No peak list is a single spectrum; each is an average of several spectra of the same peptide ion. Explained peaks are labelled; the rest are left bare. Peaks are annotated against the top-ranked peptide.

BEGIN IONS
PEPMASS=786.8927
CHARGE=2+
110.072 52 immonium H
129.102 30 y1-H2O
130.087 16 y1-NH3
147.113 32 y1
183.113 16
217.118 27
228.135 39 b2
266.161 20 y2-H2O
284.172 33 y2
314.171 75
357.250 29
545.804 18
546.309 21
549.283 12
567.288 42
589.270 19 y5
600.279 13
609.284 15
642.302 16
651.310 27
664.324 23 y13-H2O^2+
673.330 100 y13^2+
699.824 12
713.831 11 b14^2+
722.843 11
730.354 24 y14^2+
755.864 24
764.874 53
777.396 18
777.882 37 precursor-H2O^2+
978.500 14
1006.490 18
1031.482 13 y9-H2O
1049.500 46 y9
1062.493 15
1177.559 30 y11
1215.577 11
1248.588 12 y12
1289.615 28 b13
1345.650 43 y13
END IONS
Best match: INPAGAPTYVPGEHK and a sodium ion in place of a proton (+21.982 Da), position not fixed by the fragments
Confidence: near certain
Also possible: -

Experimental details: Sample organism: Escherichia coli. The peptide ions were fragmented by HCD.